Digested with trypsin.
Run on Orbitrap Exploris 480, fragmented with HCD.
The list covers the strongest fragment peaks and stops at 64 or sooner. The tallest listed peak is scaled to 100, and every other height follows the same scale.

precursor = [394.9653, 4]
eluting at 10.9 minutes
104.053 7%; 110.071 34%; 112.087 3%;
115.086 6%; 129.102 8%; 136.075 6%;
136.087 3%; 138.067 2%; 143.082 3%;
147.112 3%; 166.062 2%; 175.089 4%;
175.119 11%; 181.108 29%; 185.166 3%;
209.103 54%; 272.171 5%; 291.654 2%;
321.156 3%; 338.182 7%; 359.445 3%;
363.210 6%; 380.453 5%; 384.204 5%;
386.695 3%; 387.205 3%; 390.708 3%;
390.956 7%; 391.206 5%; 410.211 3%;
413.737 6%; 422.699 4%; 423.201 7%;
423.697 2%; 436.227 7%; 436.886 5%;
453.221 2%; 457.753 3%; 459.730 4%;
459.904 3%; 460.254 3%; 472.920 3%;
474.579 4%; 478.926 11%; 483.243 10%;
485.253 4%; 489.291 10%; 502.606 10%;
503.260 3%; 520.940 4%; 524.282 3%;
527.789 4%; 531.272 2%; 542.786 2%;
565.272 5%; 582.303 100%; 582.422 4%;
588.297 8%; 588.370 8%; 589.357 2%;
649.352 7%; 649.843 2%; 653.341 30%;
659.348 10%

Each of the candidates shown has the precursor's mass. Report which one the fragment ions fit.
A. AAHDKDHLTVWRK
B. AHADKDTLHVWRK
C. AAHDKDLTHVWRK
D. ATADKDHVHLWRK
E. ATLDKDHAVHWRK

C, namely AAHDKDLTHVWRK. Matched b and y ions: 9 for A, 9 for B, 11 for C, 3 for D and 4 for E.

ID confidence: very high
Ions assigned:
immonium H 110.071
immonium R-NH3 112.087
a(2) 115.086
y(1)-H2O 129.102
b(2) 143.082
y(1) 147.112
b(5)^3+ 175.089
int THV 338.182
y(11)^4+ 359.445
y(5)^2+ 363.210
p-NH3^4+ 390.708
y(6)^2+ 413.737
y(11)^3+ 478.926
y(3) 489.291
y(12)^3+ 502.606
y(8)^2+ 527.789
y(4) 588.370
y(10)^2+ 649.352